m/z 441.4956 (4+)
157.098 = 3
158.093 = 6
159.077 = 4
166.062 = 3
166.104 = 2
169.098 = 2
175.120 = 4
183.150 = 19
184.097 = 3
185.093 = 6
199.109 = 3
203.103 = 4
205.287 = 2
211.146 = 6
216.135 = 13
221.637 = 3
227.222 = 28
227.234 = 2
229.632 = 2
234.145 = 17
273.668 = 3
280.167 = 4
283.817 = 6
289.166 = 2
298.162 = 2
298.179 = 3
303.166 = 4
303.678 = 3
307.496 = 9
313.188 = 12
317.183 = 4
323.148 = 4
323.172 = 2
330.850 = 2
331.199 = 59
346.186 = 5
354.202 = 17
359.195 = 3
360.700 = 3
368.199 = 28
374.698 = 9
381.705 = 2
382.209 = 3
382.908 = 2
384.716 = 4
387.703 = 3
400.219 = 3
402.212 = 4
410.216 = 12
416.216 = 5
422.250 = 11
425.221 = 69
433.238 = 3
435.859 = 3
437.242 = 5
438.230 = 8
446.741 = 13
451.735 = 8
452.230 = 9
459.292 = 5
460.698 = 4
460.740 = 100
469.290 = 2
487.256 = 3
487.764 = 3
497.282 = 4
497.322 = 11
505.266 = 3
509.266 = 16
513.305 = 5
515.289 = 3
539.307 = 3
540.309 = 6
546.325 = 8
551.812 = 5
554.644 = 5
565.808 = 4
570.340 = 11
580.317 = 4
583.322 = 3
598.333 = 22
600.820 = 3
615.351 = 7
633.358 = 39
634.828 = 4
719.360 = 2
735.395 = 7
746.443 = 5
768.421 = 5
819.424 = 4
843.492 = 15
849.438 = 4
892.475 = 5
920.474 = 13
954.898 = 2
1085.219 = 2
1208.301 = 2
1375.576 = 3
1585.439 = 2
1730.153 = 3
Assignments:
| m/z | ion |
|---|---|
| 157.098 | y3-H2O^2 |
| 159.077 | b2 |
| 166.104 | y3^2 |
| 169.098 | internal AP |
| 183.150 | internal PI-CO |
| 185.093 | internal PS |
| 211.146 | internal PI |
| 216.135 | y2-H2O |
| 221.637 | y4-NH3^2 |
| 234.145 | y2 |
| 273.668 | y5^2 |
| 280.167 | internal PIS-H2O |
| 283.817 | b8^3 |
| 298.179 | internal PIS |
| 303.166 | internal SSK |
| 307.496 | b9^3 |
| 313.188 | y3-H2O |
| 317.183 | y6^2 |
| 323.148 | internal HNA |
| 331.199 | y3 |
| 359.195 | b7-H2O^2 |
| 368.199 | b7^2 |
| 400.219 | internal SSKP |
| 402.212 | b4 |
| 416.216 | b8-H2O^2 |
| 422.250 | y8^2 |
| 425.221 | b8^2 |
| 437.242 | p-NH3^4 |
| 451.735 | b9-H2O^2 |
| 452.230 | b9-NH3^2 |
| 459.292 | y4 |
| 460.740 | b9^2 |
| 509.266 | b10^2 |
| 513.305 | internal PISSK |
| 546.325 | y5 |
| 554.644 | y16^3 |
| 565.808 | b11^2 |
| 570.340 | a6 |
| 580.317 | b6-H2O |
| 583.322 | y11^2 |
| 598.333 | b6 |
| 615.351 | y6-H2O |
| 633.358 | y6 |
| 735.395 | b7 |
| 746.443 | y7 |
| 843.492 | y8 |
| 849.438 | b8 |
| 892.475 | a9 |
| 920.474 | b9 |
Peptide call: TGSRPVHNAPISSKPSK
Est. probability: 0.99
PTMs: none | Monoisotopic mass: 1761.9486 Da | Mass error: +2.7 ppm | Share of listed intensity explained: 72% | Backbone bonds with an ion: 13 of 16 | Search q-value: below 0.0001 | Protein: Uncharacterized protein LOC751595 precursor (zgc:152652, F1QQK6) | Taxon: Danio rerio

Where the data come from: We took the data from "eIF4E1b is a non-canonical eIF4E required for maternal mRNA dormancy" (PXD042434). Sample source (organism): Danio rerio. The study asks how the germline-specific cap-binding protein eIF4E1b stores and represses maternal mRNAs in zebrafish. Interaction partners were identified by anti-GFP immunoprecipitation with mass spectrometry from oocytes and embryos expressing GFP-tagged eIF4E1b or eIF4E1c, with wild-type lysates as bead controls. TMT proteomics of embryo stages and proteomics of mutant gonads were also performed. The digestion used trypsin. Fragmentation technique: HCD.